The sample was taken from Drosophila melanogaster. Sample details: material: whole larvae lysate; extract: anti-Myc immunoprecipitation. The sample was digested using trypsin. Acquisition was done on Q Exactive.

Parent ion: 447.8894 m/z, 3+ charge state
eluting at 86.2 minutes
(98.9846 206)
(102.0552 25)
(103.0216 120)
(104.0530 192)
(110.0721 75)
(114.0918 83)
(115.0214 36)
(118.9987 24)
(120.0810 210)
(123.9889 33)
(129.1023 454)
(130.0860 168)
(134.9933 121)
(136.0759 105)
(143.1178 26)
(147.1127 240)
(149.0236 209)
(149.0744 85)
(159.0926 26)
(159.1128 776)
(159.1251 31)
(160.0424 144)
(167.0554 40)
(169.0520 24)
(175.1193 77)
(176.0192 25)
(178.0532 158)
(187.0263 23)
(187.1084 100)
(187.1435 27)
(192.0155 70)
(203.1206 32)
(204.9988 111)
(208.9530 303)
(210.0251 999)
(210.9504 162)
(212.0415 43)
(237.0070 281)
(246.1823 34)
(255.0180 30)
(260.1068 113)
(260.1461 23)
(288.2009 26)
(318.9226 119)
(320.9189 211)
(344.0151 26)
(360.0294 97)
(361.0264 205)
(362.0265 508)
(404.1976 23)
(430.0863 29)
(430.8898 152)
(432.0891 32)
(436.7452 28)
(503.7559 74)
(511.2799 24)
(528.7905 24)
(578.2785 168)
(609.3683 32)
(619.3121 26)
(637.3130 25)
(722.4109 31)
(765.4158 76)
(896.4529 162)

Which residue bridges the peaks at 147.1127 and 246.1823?
The residue mass of valine (V) is 99.0684, which matches the gap of 99.0696.

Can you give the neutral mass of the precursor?
Result 1340.646 Da; calc: (m/z − 1.00728) × 3.

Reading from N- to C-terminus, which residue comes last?
Lysine (K)

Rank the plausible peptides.
SVMQMKEDFVK [99%]

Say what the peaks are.
147.1127 y1 | 246.1823 y2 | 637.3130 y5 | 765.4158 y6 | 896.4529 y7 | 578.2785 y9^2 | 187.1084 b2 | 129.1023 y1-18 | 130.0860 y1-17 | 619.3121 y5-18 | 503.7559 y8-18^2 | 159.1128 a2 | 102.0552 imm E | 104.0530 imm M | 120.0810 imm F

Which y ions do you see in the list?
y1, y2, y5, y6, y7 and y9.

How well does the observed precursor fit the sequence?
Compared with the calculated m/z (447.8896), the error amounts to -0.4 ppm.

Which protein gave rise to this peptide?
Ribosome-recycling factor, mitochondrial (mRRF1, Q8T0M6), residues 87 to 97.

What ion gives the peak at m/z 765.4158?
The signal at m/z 765.4158 corresponds to y6, namely the last 6 residues (KEDFVK), charge 1+.